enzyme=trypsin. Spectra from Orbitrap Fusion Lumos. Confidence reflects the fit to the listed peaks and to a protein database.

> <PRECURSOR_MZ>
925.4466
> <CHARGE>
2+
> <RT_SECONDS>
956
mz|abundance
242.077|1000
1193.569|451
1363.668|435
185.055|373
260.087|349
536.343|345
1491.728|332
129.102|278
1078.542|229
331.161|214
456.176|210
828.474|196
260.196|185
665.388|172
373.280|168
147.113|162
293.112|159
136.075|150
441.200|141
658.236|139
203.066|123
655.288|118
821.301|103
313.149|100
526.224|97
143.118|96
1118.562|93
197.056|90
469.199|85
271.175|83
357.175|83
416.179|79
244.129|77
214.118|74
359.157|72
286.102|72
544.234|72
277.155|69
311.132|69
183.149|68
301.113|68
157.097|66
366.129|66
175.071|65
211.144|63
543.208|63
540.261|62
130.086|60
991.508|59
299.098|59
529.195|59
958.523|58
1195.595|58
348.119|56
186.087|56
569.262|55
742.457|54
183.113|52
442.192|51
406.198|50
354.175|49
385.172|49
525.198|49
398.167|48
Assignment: DSGVGAGIDSYYEYLLK
Confidence: 0.99
PTMs: none
Molecular formula: C84H124N18O29
Error: +0.3 ppm
Intensity explained: 77%
Backbone bonds with an ion: 14 of 16
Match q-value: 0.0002
Neutral mass: 1848.879 Da
Stretches of unproven order: D1-S2
Fragment assignments: 129.102 [y1-H2O], 130.086 [y1-NH3], 136.075 [Y immonium], 147.113 [y1], 157.097 [internal GV], 175.071 [a2], 185.055 [b2-H2O], 186.087 [internal GAG], 203.066 [b2], 214.118 [internal GVG], 242.077 [b3-H2O], 244.129 [internal SGV], 260.087 [b3], 260.196 [y2], 277.155 [internal YL], 293.112 [internal YE], 331.161 [a4], 348.119 [internal DSY-H2O], 357.175 [internal AGID], 359.157 [b4], 366.129 [internal DSY], 373.280 [y3], 398.167 [b5-H2O], 406.198 [internal EYL], 416.179 [b5], 456.176 [internal YYE], 469.199 [b6-H2O], 526.224 [b7-H2O], 529.195 [internal DSYY], 536.343 [y4], 543.208 [internal SYYE], 544.234 [b7], 569.262 [internal YEYL], 665.388 [y5], 991.508 [y7], 1078.542 [y8], 1193.569 [y9], 1363.668 [y11], 1491.728 [y13]